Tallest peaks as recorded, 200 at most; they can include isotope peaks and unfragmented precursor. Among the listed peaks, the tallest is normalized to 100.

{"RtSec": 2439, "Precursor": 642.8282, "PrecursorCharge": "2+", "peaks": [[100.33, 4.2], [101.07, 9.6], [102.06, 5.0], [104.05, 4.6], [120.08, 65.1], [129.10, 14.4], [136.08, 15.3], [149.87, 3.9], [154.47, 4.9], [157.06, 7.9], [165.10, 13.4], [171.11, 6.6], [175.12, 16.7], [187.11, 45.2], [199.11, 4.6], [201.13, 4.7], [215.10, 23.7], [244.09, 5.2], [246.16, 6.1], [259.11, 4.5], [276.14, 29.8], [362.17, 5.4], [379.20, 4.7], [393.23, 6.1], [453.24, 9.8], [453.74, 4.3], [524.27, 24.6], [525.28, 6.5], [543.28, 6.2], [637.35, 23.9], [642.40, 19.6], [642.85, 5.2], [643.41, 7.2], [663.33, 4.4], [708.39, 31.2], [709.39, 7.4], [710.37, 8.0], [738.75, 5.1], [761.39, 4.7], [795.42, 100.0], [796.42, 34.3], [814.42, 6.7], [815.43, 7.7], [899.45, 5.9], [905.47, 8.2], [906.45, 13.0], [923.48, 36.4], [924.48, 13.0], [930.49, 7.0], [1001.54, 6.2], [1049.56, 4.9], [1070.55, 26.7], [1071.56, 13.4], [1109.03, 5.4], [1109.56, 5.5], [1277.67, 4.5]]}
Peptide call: DVFQSAIMFAR, probability 99%
Modified residues: none
Chemical formula: C58H89N15O16S
Order not fixed by the main ion series: D1-V2
Interpreted peaks:
101.07: imm Q
104.05: imm M
120.08: imm F
175.12: y1
187.11: a2
215.10: b2
246.16: y2
276.14: internal FQ
362.17: b3
393.23: y3
453.24: y8-H2O++
453.74: y8-H2O++ isotope
524.27: y4
637.35: y5
708.39: y6
709.39: y6 isotope
761.39: b7
795.42: y7
796.42: y7 isotope
905.47: y8-H2O
906.45: y8-NH3
923.48: y8
924.48: y8 isotope
1070.55: y9
1071.56: y9 isotope

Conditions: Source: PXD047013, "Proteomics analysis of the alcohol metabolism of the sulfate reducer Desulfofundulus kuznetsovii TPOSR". Sample species: Desulfofundulus sp. TPOSR. Sample details: strain: TPOSR (DSM 110707); genome: GCF_011393055.1; material: cells; treatment: lactate (20 mM) as electron donor; time: mid-exponential phase. Digestion: trypsin. Instrument: Orbitrap Exploris 480 (fragmentation by HCD).